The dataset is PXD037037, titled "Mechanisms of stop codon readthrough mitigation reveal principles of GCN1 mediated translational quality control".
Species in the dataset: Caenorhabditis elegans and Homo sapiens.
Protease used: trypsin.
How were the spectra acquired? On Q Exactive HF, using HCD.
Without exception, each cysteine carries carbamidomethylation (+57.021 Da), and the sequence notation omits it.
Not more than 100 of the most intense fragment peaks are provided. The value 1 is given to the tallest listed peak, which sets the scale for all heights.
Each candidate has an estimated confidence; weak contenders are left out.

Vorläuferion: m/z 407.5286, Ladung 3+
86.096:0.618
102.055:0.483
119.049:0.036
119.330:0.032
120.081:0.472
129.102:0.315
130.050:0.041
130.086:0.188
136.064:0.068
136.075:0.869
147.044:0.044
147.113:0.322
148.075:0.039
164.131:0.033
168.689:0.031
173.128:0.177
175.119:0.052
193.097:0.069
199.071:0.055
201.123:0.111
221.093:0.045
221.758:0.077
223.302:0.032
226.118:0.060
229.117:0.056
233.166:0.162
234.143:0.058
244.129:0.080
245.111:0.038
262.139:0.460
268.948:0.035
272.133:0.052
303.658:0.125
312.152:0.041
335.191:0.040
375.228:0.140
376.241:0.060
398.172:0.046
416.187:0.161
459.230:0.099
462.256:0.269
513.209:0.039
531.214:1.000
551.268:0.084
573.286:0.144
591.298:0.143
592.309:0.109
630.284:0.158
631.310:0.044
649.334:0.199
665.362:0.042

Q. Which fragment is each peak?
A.
147.11 y1 +K
262.14 y2 +D
462.26 y4 +SL
591.30 y5 +E
272.13 b2 +DR
416.19 b4 +GS
531.21 b5 +D
630.28 b6 +V
129.10 y1-H2O
130.09 y1-NH3
244.13 y2-H2O
245.11 y2-NH3
573.29 y5-H2O
513.21 b5-H2O
173.13 internal SL-CO
201.12 internal SL
229.12 internal VE
86.10 imm. L/I
102.06 imm. E

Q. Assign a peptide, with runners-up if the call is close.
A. DRGSDVESLDK
Certainty: firm

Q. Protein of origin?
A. ATP-dependent zinc metalloprotease YME1L1 (YME1L1, Q96TA2, Homo sapiens), residues 243 to 253.

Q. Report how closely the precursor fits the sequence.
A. m/z (calc) = 407.5300; error = -3.3 ppm.

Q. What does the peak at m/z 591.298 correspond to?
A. Ion: y5. m/z: 591.298. Corresponds to the last 5 residues (ESLDK), charge 1+.

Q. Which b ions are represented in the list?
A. b2, b4, b5 and b6.